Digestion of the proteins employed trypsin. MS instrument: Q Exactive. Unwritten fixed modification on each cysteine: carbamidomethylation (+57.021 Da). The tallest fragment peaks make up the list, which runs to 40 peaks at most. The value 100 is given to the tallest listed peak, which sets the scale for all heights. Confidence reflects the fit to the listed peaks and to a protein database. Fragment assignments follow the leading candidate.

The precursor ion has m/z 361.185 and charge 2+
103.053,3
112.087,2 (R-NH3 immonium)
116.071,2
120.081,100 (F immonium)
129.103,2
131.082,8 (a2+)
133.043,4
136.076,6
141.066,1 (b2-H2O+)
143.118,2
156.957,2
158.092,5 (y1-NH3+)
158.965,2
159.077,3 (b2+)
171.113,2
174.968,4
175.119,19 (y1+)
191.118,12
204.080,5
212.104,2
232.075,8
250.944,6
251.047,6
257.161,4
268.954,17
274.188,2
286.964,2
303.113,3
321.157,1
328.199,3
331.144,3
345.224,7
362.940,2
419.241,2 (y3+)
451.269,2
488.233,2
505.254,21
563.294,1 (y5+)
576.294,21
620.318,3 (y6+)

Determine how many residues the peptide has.
7 residues long.

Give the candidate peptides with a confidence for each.
TGGSPFR 0.95

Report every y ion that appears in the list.
y1, y3, y5 and y6.